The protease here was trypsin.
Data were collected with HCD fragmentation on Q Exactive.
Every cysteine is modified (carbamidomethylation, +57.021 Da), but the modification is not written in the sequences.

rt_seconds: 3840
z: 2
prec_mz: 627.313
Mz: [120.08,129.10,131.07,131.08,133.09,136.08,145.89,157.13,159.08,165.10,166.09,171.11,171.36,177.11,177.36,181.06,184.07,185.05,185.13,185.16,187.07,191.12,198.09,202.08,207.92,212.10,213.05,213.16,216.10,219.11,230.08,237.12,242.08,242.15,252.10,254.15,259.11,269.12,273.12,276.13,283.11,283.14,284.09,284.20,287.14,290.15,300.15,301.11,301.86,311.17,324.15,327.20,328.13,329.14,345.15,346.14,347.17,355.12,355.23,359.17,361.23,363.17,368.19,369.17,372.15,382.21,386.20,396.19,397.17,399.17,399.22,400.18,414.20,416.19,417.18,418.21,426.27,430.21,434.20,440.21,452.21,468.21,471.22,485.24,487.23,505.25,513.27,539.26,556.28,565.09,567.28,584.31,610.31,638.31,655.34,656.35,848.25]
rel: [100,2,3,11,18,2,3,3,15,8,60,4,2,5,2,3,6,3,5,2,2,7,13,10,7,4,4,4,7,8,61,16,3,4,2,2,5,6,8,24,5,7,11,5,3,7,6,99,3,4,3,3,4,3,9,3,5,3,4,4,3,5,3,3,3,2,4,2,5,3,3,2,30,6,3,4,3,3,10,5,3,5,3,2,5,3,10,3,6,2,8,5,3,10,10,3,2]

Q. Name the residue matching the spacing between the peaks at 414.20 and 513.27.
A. They sit 99.07 apart, and that matches valine (V) (residue mass 99.07).

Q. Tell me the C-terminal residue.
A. F, phenylalanine.

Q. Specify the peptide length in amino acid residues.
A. Residues: 12.

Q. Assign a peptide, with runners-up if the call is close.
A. NDALVAAFQSAF
Certainty: very strong

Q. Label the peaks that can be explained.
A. y1 +F (166.09), y2 +A (237.12), y3 +S (324.15), y4 +Q (452.21), b2 +ND (230.08), b3 +A (301.11), b4 +L (414.20), b5 +V (513.27), b6 +A (584.31), b7 +A (655.34), y2-H2O (219.11), y4-H2O (434.20), b2-NH3 (213.05), b3-H2O (283.11), b3-NH3 (284.09), b4-H2O (396.19), b4-NH3 (397.17), b6-NH3 (567.28), b7-NH3 (638.31), a2 (202.08), a3 (273.12), a4 (386.20), int SA-CO (131.08), int AL-CO (157.13), int SA (159.08), int VA (171.11), int AL (185.13), int LV-CO (185.16), int DA (187.07), int QS-H2O (198.09), int LV (213.16), int QS (216.10), int VAA (242.15), int FQ (276.13), int ALV (284.20), int AAF (290.15), int DAL (300.15), int FQS-H2O (345.15), int AFQ (347.17), int ALVA (355.23), int FQS (363.17), int DALV (399.22), int AAFQ (418.21), immonium F (120.08)